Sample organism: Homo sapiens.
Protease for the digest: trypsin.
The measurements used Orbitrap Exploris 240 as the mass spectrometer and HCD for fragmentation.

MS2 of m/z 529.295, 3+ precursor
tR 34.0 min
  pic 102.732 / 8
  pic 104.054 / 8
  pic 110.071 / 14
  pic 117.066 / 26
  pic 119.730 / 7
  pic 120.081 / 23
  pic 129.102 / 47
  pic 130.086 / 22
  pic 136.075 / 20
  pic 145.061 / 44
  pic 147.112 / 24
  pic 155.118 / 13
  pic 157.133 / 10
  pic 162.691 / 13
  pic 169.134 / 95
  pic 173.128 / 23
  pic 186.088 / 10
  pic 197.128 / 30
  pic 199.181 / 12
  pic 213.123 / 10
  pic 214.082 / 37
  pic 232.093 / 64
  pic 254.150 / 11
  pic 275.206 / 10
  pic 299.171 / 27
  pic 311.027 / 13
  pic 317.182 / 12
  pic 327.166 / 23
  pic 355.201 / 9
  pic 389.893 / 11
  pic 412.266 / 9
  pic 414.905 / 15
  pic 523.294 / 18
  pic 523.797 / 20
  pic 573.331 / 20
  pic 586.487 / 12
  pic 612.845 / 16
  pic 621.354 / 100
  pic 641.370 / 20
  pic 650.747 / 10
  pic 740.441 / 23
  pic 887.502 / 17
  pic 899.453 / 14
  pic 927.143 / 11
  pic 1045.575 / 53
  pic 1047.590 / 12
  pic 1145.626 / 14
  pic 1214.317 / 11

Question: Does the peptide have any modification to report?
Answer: No modification to report.

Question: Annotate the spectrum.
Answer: immonium H = 110.07, a2 = 117.07, immonium F = 120.08, y1-H2O = 129.10, y1-NH3 = 130.09, b2 = 145.06, y1 = 147.11, internal PV-CO = 169.13, internal PV = 197.13, b3-H2O = 214.08, b3 = 232.09, internal PVG = 254.15, y2 = 275.21, b4-H2O = 327.17, y3 = 412.27, y9++ = 523.29, y9++ M+1 = 523.80, y11-NH3++ = 612.85, y11++ = 621.35, y5 = 641.37, y6 = 740.44, y7 = 887.50, y9 = 1045.58

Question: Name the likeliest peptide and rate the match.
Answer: SGSLPVGTFVQTHKK (prob. 99%)